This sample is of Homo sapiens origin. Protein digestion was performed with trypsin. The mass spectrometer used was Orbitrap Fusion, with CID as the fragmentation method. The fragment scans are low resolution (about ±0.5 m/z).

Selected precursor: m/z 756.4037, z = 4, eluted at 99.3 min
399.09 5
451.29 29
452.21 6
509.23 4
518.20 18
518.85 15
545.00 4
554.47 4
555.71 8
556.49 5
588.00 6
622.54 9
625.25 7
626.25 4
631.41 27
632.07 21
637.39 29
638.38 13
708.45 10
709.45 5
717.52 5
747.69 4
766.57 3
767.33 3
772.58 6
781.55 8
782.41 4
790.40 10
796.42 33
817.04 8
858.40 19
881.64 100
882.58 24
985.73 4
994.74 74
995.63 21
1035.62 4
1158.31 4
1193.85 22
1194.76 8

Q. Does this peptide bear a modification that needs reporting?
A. Yes. Reportable: a TMTpro tag on the N-terminus, a TMTpro tag on K1 and a TMTpro tag on K18.

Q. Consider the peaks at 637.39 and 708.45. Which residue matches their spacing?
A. The residue matching the gap of 71.06 is alanine (A), residue mass 71.04.

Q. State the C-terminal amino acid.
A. It is lysine (K).

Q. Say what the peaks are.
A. y1+ (451.29), y1+ M+1 (452.21), y6++ (518.20), b4++ (555.71), y8++ (631.41), y2+ (637.39), y2+ M+1 (638.38), y3+ (708.45), b7++ (717.52), b8++ (781.55), b9++ (817.04), b10++ (881.64), b12-H2O++ (985.73), b12++ (994.74), y6+ (1035.62), b15++ (1158.31), b16++ (1193.85)

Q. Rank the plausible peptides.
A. [TMTpro]-K[TMTpro]EDEPPEQAEPEPTEAWK[TMTpro]
ID confidence: confident, 99%

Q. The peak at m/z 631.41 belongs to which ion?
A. m/z 631.41 is due to y8++, that is, the last 8 residues (PEPTEAWK), charge 2+.